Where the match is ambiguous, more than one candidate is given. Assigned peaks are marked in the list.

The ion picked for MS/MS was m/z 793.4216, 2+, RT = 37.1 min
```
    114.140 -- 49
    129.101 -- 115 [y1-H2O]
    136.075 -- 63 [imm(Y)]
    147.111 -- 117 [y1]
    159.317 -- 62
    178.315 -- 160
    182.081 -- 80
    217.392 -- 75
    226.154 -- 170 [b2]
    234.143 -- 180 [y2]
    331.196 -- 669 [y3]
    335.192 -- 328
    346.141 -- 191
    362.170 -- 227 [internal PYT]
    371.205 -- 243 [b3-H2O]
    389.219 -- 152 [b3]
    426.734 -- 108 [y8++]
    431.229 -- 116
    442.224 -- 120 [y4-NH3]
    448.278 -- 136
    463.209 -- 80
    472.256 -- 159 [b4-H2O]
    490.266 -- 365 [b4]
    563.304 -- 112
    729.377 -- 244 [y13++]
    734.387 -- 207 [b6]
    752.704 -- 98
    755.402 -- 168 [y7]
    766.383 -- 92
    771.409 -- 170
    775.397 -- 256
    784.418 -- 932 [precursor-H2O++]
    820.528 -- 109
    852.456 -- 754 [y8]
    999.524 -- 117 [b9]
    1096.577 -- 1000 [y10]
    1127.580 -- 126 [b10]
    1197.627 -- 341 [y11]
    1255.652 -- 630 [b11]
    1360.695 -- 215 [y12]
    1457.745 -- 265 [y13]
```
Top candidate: KPYTPFPPAQQPSK (99%)
Chemical formula: C75H112N18O20
Mass error: -0.9 ppm
Matched intensity: 78%
Order not shown by the fragments: P5-F6, P8-A9

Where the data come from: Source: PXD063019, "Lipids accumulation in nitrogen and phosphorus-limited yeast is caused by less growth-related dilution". Species listed for the study: Yarrowia lipolytica and Rhodotorula toruloides. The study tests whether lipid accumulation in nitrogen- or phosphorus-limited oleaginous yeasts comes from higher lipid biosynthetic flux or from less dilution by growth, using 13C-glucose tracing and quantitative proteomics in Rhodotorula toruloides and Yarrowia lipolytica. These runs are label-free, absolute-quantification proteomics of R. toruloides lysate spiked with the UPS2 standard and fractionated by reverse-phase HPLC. Sample details: strain: IFO0880; material: cells; method: label-free data-dependent acquisition, Orbitrap Fusion Lumos. Enzyme used for proteolysis: trypsin. Fragmentation was carried out by HCD.